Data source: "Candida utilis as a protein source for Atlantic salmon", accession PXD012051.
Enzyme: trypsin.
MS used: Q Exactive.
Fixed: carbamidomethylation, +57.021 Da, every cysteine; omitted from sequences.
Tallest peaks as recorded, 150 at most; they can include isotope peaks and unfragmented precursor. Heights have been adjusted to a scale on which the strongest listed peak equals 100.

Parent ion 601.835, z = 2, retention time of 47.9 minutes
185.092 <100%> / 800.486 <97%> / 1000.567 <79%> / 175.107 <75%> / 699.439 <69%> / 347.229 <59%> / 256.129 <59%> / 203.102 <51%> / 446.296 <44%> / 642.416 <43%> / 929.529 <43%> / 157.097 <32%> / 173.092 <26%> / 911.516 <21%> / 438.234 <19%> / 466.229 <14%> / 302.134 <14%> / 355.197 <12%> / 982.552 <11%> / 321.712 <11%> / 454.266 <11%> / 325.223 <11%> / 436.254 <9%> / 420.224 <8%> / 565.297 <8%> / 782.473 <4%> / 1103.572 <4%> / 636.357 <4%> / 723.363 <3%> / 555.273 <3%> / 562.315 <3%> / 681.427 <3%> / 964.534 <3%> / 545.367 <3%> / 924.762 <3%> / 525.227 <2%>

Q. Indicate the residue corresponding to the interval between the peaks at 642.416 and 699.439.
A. It works out to 57.023, which fits glycine (G) (residue mass 57.021).

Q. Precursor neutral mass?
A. The value is 1201.655 Da, the product of (m/z − 1.00728) and 2.

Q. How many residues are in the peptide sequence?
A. It contains 12 residues.

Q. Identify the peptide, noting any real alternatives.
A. TTAETGPVVSLK (prob. 0.99)

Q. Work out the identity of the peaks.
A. 173.092 (TA internal) | 175.107 (a(2)) | 185.092 (b(2)-H2O) | 203.102 (b(2)) | 256.129 (b(3)-H2O) | 302.134 (TAE internal) | 321.712 (y(6) 2+) | 347.229 (y(3)) | 355.197 (TGPV internal) | 446.296 (y(4)) | 545.367 (y(5)) | 642.416 (y(6)) | 681.427 (y(7)-H2O) | 699.439 (y(7)) | 782.473 (y(8)-H2O) | 800.486 (y(8)) | 911.516 (y(9)-H2O) | 929.529 (y(9)) | 982.552 (y(10)-H2O) | 1000.567 (y(10))

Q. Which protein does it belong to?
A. Carboxylic ester hydrolase (ces3, A0A1S3KM69), residues 35 to 46; the same sequence is also encoded elsewhere (other genes: 1).